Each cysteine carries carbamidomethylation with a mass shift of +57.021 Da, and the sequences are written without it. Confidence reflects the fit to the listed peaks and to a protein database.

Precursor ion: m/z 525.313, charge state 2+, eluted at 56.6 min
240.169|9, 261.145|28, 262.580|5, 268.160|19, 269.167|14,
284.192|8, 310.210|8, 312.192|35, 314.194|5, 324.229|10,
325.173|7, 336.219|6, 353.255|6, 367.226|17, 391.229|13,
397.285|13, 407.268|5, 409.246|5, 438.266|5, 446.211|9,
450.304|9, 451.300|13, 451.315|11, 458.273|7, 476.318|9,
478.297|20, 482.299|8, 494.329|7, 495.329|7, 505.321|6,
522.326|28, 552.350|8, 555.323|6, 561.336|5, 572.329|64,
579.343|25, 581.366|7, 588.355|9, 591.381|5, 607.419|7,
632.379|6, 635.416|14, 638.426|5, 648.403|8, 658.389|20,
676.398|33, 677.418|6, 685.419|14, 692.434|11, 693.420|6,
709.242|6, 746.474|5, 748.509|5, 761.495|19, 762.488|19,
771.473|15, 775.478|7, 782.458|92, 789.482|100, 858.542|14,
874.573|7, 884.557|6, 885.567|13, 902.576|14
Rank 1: GPIPLPTLIE
Posterior probability: 99%
Could also be: n/a
Molecular formula: C50H84N10O14
Calculated monoisotopic mass: 1048.6168 Da
Cleavages seen: 6 of 9
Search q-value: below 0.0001
Protein's organism: Caulobacter vibrioides
Specificity: one end was not made by the enzyme
Order taken from the database: G1-I3, P6-T7
Assigned peaks:
240.169|9 (a3), 261.145|28 (y2), 262.580|5 (?), 268.160|19 (?), 269.167|14 (?),
284.192|8 (?), 310.210|8 (?), 312.192|35 (int(LPT)), 314.194|5 (?), 324.229|10 (int(IPL)),
325.173|7 (?), 336.219|6 (?), 353.255|6 (?), 367.226|17 (?), 391.229|13 (?),
397.285|13 (?), 407.268|5 (?), 409.246|5 (int(PLPT)), 438.266|5 (?), 446.211|9 (?),
450.304|9 (a5), 451.300|13 (?), 451.315|11 (?), 458.273|7 (?), 476.318|9 (?),
478.297|20 (b5), 482.299|8 (?), 494.329|7 (?), 495.329|7 (?), 505.321|6 (?),
522.326|28 (int(PLPTL)), 552.350|8 (?), 555.323|6 (?), 561.336|5 (?), 572.329|64 (y5),
579.343|25 (?), 581.366|7 (?), 588.355|9 (?), 591.381|5 (?), 607.419|7 (?),
632.379|6 (?), 635.416|14 (?), 638.426|5 (?), 648.403|8 (a7), 658.389|20 (b7-H2O),
676.398|33 (b7), 677.418|6 (?), 685.419|14 (y6), 692.434|11 (?), 693.420|6 (?),
709.242|6 (?), 746.474|5 (?), 748.509|5 (?), 761.495|19 (a8), 762.488|19 (?),
771.473|15 (b8-H2O), 775.478|7 (?), 782.458|92 (y7), 789.482|100 (b8), 858.542|14 (?),
874.573|7 (a9), 884.557|6 (b9-H2O), 885.567|13 (?), 902.576|14 (b9)

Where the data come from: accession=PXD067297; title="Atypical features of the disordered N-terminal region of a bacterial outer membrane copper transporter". organism=Caulobacter vibrioides NA1000. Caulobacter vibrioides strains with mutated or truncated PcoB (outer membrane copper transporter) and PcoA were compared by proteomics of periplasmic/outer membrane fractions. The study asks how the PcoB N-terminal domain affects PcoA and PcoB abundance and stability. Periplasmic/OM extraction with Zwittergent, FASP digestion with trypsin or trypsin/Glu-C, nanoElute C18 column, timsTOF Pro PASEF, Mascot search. Sample conditions: strain: NA1000; medium: PYE. Digestion was done with trypsin. Spectra were acquired on timsTOF Pro.